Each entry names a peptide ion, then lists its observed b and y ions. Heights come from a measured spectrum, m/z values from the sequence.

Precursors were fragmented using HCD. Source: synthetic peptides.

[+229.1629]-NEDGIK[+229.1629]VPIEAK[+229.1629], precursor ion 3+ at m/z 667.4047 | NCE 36
344.213/9 = b1
376.276/18 = y1
393.750/6 = y5++
447.313/29 = y2
473.256/10 = b2
558.327/76 = b6++
576.355/26 = y3
588.283/50 = b3
607.861/65 = b7++
621.913/10 = y7++
645.304/7 = b4
656.387/5 = b8++
678.455/2 = y8++
689.440/9 = y4
706.966/47 = y9++
712.929/12 = b9++
758.388/11 = b5
764.479/7 = y10++
777.451/15 = b10++
786.492/100 = y5
812.969/6 = b11++
829.000/6 = y11++
885.561/15 = y6
1115.646/7 = b6
1214.714/7 = b7
1242.819/2 = y7

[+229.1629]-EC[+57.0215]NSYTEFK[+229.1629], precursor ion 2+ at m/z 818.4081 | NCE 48
359.213/100 = b1
376.276/50 = y1
519.243/44 = b2
523.344/34 = y2
633.286/45 = b3
652.387/11 = y3
720.318/37 = b4
753.434/9 = y4
883.382/15 = b5
916.498/2 = y5
984.429/5 = b6
1003.530/3 = y6
1113.472/4 = b7

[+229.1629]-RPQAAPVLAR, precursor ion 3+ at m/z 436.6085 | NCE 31
175.119/69 = y1
193.639/9 = b1++
242.166/4 = b2++
246.156/4 = y2
278.184/30 = y5++
306.195/5 = b3++
313.703/2 = y6++
341.714/10 = b4++
359.240/13 = y3
377.232/30 = b5++
386.271/4 = b1
413.251/1 = y8++
425.758/27 = b6++
458.309/12 = y4
475.293/92 = b7++
483.324/11 = b2
531.835/84 = b8++
555.361/100 = y5
567.353/42 = b9++
611.383/1 = b3
626.398/18 = y6
682.420/2 = b4
697.436/13 = y7
753.457/7 = b5
825.494/2 = y8
922.547/11 = y9
949.578/12 = b7
1062.662/2 = b8

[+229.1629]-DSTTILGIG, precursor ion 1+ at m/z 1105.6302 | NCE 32
345.197/12 = b1
432.229/9 = b2
533.277/22 = b3
634.325/94 = b4
747.409/100 = b5
860.493/73 = b6
917.514/83 = b7
1030.598/29 = b8

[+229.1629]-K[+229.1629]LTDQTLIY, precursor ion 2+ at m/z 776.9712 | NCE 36
182.081/2 = y1
295.165/3 = y2
458.797/66 = b4++
522.826/44 = b5++
573.350/100 = b6++
587.428/6 = b1
629.892/41 = b7++
686.434/6 = b8++
700.512/2 = b2
801.560/2 = b3
916.587/11 = b4
1044.645/6 = b5
1145.693/8 = b6
1258.777/3 = b7

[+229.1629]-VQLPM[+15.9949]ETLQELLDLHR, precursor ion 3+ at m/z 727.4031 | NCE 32
175.119/24 = y1
312.178/9 = y2
329.239/7 = b1
425.262/24 = y3
457.297/18 = b2
512.283/5 = y8++
540.289/27 = y4
570.381/100 = b3
653.373/35 = y5
667.434/4 = b4
766.457/37 = y6
805.914/9 = y13++
814.469/18 = b5
895.500/37 = y7
943.512/14 = b6
1023.558/50 = y8
1044.560/18 = b7
1136.642/16 = y9
1157.644/13 = b8
1237.690/7 = y10
1366.733/5 = y11

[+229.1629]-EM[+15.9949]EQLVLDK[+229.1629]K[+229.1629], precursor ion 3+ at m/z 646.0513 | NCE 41
359.213/32 = b1
367.270/100 = y2++
376.276/28 = y1
424.784/10 = y3++
481.326/16 = y4++
506.248/3 = b2
530.860/15 = y5++
587.402/14 = y6++
635.291/6 = b3
651.431/12 = y7++
715.953/13 = y8++
733.534/21 = y2
763.349/9 = b4
780.939/4 = b9++
848.561/17 = y3
876.433/6 = b5
961.645/22 = y4
975.502/3 = b6
1060.713/12 = y5
1173.797/6 = y6
1203.613/3 = b8
1560.871/7 = b9

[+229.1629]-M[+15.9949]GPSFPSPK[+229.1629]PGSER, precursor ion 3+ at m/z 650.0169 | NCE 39
175.119/93 = y1
304.162/8 = y2
377.206/18 = b1
391.194/4 = y3
434.227/16 = b2
448.215/4 = y4
500.293/79 = y7++
543.809/7 = y8++
545.268/87 = y5
592.335/100 = y9++
618.312/19 = b4
665.869/27 = y10++
702.391/38 = b9++
709.385/5 = y11++
757.912/38 = y12++
765.380/17 = b5
786.423/74 = y13++
887.466/8 = b13++
902.526/7 = y6
999.578/38 = y7
1086.610/19 = y8
1183.663/55 = y9
1417.764/5 = y11

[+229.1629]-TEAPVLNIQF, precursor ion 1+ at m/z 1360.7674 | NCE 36
331.218/24 = b1
460.260/100 = b2
531.298/98 = b3
628.350/45 = b4
727.419/69 = b5
840.503/36 = b6
954.546/57 = b7
1067.630/7 = b8

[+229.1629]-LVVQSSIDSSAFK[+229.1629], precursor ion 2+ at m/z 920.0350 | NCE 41
343.254/100 = b1
376.276/32 = y1
442.323/77 = b2
523.344/22 = y2
541.391/33 = b3
594.381/12 = y3
669.450/19 = b4
681.413/9 = y4
756.482/9 = b5
768.445/21 = y5
843.514/7 = b6
883.472/8 = y6
956.598/1 = b7
996.556/3 = y7
1071.625/6 = b8
1083.588/3 = y8
1158.657/2 = b9
1170.620/4 = y9
1245.689/1 = b10
1298.679/2 = y10
1397.747/1 = y11

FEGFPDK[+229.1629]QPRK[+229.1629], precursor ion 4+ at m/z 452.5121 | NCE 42
277.118/35 = b2
315.218/15 = y3++
334.140/16 = b3
372.254/100 = y5+++
376.276/88 = y1
379.248/31 = y4++
410.596/6 = y6+++
442.947/47 = y7+++
491.970/9 = y8+++
510.977/91 = y9+++
553.991/23 = y10+++
615.390/9 = y6++
629.430/10 = y3
663.917/24 = y7++

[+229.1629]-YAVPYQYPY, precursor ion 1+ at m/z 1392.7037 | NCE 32
279.134/8 = y2
393.234/16 = b1
442.197/3 = y3
464.271/71 = b2
563.339/100 = b3
660.392/3 = b4
823.455/14 = b5
830.372/3 = y6
951.514/33 = b6
1114.577/15 = b7

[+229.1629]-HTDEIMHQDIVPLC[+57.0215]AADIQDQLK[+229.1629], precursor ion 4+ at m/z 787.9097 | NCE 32
367.229/1 = b1
376.276/48 = y1
430.756/2 = y5++
446.210/1 = b9+++
487.298/1 = y6++
489.360/24 = y2
516.927/2 = b11+++
547.269/2 = b7++
549.278/2 = b12+++
583.304/3 = b3
611.298/7 = b8++
617.418/18 = y3
668.811/33 = b9++
712.346/4 = b4
725.353/46 = b10++
732.445/34 = y4
752.406/1 = y11++
774.888/100 = b11++
823.414/4 = b12++
825.430/4 = b5
860.504/29 = y5
879.956/17 = b13++
956.471/5 = b6
959.971/6 = b14++
973.588/4 = y6
995.490/4 = b15++
1031.008/3 = b16++
1088.522/21 = b17++
1093.530/3 = b7
1145.064/3 = b18++
1159.652/2 = y8
1221.588/1 = b8
1230.689/1 = y9
1336.615/2 = b9
1449.699/2 = b10
1548.768/11 = b11

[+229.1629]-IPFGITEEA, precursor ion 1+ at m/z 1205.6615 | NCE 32
219.098/2 = y2
343.254/100 = b1
348.140/1 = y3
440.307/6 = b2
449.188/3 = y4
587.375/13 = b3
619.293/1 = y6
644.397/25 = b4
757.481/19 = b5
766.362/1 = y7
858.529/8 = b6
863.415/39 = y8
987.571/9 = b7
1116.614/7 = b8